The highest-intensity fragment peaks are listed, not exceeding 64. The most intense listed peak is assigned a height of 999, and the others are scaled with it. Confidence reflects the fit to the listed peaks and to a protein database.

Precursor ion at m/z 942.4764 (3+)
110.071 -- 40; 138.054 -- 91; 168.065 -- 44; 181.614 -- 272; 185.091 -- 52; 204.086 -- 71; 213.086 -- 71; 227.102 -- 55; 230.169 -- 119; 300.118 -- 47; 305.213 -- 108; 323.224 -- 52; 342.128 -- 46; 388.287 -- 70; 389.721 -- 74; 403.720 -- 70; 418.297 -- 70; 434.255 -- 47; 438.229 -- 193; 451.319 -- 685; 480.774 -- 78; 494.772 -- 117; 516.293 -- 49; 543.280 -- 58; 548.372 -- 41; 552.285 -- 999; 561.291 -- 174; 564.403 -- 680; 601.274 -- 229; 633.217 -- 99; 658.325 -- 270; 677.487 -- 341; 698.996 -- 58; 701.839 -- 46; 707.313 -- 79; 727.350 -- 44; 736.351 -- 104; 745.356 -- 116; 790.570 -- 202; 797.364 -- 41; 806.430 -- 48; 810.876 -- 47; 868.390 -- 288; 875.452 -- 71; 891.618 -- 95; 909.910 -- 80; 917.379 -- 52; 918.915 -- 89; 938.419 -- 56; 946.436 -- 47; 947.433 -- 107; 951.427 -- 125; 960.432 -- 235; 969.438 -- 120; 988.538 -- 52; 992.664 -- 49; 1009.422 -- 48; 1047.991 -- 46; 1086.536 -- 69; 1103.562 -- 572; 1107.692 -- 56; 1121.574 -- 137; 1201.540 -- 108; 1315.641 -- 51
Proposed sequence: [TMTpro]-ERSES[Phospho]LDPDSSMDTTLILK[TMTpro] (99%)
Elemental formula: C104[13C]14H200N25[15N]4O45PS
Intensity explained: 71%
Cleavages seen: 11 of 18
Order taken from the database: R2-E4, S5-D7, P8-D9, S10-M12
Interpreted peaks:
451.32	y1
564.40	y2
677.49	y3
790.57	y4
891.62	y5
992.66	y6
1107.69	y7
434.26	b1
806.43	b4
403.72	b4^2
1201.54	b7
601.27	b7^2
707.31	b9^2
917.38	b13^2
875.45	b5-H3PO4
438.23	b5-H3PO4^2
988.54	b6-H3PO4
494.77	b6-H3PO4^2
1103.56	b7-H3PO4
552.29	b7-H3PO4^2
1315.64	b9-H3PO4
658.33	b9-H3PO4^2
701.84	b10-H3PO4^2
745.36	b11-H3PO4^2
810.88	b12-H3PO4^2
868.39	b13-H3PO4^2
918.92	b14-H3PO4^2
969.44	b15-H3PO4^2
1009.42	b15-H2O^2
185.09	internal DP-CO
213.09	internal DP
300.12	internal PDS
633.22	internal PDSSMD
305.21	intact tag

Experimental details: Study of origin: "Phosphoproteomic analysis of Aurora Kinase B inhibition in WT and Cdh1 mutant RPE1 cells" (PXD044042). Sample origin: Homo sapiens. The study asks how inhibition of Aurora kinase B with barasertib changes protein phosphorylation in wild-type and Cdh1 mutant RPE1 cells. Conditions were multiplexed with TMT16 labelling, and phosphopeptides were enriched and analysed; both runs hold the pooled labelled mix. The sample: strain: RPE1; material: cells; tmt mix: wild type and Cdh1 mutant, barasertib and untreated. The peptides result from digestion with trypsin. MS2 spectra: HCD, acquired on Orbitrap Eclipse.